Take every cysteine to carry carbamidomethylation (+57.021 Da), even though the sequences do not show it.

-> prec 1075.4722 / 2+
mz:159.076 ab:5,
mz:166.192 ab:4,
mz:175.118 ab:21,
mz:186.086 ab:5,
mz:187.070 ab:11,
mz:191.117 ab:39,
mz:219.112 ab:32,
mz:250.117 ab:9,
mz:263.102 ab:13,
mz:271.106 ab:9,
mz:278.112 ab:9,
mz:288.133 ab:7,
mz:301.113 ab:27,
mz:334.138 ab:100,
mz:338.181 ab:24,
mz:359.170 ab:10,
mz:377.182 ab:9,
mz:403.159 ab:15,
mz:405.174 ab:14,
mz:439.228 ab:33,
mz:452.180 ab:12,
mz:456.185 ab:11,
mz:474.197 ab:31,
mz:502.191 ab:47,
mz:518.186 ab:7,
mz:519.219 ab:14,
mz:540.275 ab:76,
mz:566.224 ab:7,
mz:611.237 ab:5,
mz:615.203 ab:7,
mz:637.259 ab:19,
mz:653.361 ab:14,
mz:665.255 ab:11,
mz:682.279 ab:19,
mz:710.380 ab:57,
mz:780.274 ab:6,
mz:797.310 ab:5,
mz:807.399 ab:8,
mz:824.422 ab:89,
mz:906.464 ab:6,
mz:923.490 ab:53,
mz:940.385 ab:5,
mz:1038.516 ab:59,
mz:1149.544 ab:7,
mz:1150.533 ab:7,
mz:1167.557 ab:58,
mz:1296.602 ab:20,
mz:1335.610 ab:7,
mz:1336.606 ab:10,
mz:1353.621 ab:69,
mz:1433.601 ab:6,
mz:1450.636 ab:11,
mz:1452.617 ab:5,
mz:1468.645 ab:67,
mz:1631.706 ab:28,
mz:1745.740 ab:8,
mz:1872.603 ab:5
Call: AFDANYDGEEDVNGLTTYR
Posterior probability: 99%
Elemental formula: C92H132N24O36; Residues whose order the peaks leave open: A1-F2
Marked peaks:
mz,ion
175.118,y1
338.181,y2
439.228,y3
540.275,y4
653.361,y5
710.380,y6
824.422,y7
923.490,y8
1038.516,y9
1167.557,y10
1296.602,y11
1353.621,y12
1468.645,y13
1631.706,y14
1745.740,y15
219.112,b2
334.138,b3
405.174,b4
519.219,b5
682.279,b6
797.310,b7
807.399,y7-NH3
906.464,y8-NH3
1149.544,y10-H2O
1150.533,y10-NH3
1335.610,y12-H2O
1336.606,y12-NH3
1450.636,y13-H2O
502.191,b5-NH3
665.255,b6-NH3
780.274,b7-NH3
191.117,a2
377.182,a4
159.076,int(DA-CO)
186.086,int(AN)
187.070,int(DA)
250.117,int(NY-CO)
263.102,int(FD)
278.112,int(NY)
301.113,int(DAN)

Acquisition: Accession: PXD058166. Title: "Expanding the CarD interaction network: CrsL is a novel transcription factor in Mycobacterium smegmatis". Derived from Mycolicibacterium smegmatis. The sample: material: cells; genotype: ApeB-FLAG; treatment: anhydrotetracycline induction; dose: 10 ng/mL anhydrotetracycline; time: stationary phase (24 h); medium: Middlebrook 7H9 with 0.2% glycerol and 0.05% Tween 80; extract: anti-FLAG immunoprecipitation eluate. Protease for the digest: trypsin. Peptides were fragmented with HCD and the spectra were recorded on Orbitrap Fusion Lumos.